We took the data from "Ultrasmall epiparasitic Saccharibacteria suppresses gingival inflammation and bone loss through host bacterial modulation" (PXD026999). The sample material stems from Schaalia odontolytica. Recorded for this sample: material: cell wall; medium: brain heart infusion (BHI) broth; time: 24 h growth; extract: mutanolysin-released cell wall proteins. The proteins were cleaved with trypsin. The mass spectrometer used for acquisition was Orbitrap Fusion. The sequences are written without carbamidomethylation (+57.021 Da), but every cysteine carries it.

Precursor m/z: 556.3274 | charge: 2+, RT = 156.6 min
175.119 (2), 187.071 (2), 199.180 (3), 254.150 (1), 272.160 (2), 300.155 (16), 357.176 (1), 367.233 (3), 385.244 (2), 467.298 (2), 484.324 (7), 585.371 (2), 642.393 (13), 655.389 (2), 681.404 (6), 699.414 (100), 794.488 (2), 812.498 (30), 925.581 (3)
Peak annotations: 175.119 (y1+) | 484.324 (y4+) | 585.371 (y5+) | 642.393 (y6+) | 699.414 (y7+) | 812.498 (y8+) | 925.581 (y9+) | 187.071 (b2+) | 300.155 (b3+) | 467.298 (y4-NH3+) | 681.404 (y7-H2O+) | 794.488 (y8-H2O+) | 272.160 (a3+)
Best hit: ADLIGGTPLVR
Posterior probability: 0.99
Modifications: none | Chemical formula: C49H86N14O15 | Calculated monoisotopic mass: 1110.6397 Da | Error: +0.5 ppm | Explained intensity: 94% | Bonds covered: 7 of 10 | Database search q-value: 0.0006 | Neutral mass: 1110.640 Da | Residues the ladder does not order: A1-D2, P8-V10